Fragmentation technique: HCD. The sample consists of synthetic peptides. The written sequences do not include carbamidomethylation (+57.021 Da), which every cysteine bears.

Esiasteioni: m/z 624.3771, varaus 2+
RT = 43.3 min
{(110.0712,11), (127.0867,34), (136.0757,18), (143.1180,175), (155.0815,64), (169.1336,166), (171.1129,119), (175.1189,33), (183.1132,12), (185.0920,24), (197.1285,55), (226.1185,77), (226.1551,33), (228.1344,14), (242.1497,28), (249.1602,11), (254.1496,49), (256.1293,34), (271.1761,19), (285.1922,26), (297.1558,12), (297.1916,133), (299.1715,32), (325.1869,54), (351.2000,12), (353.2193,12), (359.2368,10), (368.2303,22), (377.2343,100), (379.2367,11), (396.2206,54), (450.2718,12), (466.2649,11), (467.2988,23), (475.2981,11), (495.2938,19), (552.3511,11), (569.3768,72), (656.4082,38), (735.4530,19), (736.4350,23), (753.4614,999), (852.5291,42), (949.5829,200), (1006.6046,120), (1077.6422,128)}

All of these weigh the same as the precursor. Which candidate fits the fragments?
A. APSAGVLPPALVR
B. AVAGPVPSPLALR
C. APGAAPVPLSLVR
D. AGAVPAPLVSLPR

B, which is AVAGPVPSPLALR. Per candidate, the matched b and y ions number 2 for A, 16 for B, 3 for C and 6 for D.

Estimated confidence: near certain
Annotation:
m/z 127.0867: int(GP-CO)
m/z 143.1180: a2
m/z 155.0815: int(GP)
m/z 169.1336: int(PV-CO)
m/z 171.1129: b2
m/z 175.1189: y1
m/z 185.0920: int(PS)
m/z 197.1285: int(PV)
m/z 226.1185: int(AGP)
m/z 228.1344: int(VAG)
m/z 242.1497: b3
m/z 254.1496: int(GPV)
m/z 271.1761: y2-NH3
m/z 299.1715: b4
m/z 325.1869: int(VAGP)
m/z 351.2000: int(GPVP)
m/z 359.2368: y3
m/z 368.2303: y7-H2O^2
m/z 377.2343: y7^2
m/z 396.2206: b5
m/z 466.2649: int(PSPLA)
m/z 467.2988: a6
m/z 475.2981: y9^2
m/z 495.2938: b6
m/z 552.3511: y5-NH3
m/z 569.3768: y5
m/z 656.4082: y6
m/z 735.4530: y7-H2O
m/z 736.4350: y7-NH3
m/z 753.4614: y7
m/z 852.5291: y8
m/z 949.5829: y9
m/z 1006.6046: y10
m/z 1077.6422: y11